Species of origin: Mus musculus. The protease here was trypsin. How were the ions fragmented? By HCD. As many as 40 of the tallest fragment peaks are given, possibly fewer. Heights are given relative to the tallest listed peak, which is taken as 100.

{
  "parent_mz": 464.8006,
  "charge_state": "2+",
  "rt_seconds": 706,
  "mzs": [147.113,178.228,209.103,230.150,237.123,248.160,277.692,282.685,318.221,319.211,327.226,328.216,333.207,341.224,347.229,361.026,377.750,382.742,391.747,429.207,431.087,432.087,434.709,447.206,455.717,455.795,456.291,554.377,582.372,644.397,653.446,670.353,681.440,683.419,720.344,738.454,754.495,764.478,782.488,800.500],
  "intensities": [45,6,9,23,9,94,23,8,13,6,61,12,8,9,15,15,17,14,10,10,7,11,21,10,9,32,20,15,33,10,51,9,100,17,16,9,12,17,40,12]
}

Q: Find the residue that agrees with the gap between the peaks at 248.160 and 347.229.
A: Gap of 99.069 observed, consistent with residue mass 99.068 for valine (V).

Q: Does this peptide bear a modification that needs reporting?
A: The answer is no.

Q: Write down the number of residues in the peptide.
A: A total of 8 residues.

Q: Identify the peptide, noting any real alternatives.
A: {"RKPSIVTK": 0.95}

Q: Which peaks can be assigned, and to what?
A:
* 147.113 = y1
* 230.150 = y2-H2O
* 248.160 = y2
* 282.685 = b5-H2O++
* 341.224 = b6++
* 347.229 = y3
* 382.742 = b7-H2O++
* 391.747 = b7++
* 455.795 = p-H2O++
* 456.291 = p-NH3++
* 554.377 = a5
* 582.372 = b5
* 644.397 = y6
* 653.446 = a6
* 681.440 = b6
* 754.495 = a7
* 764.478 = b7-H2O
* 782.488 = b7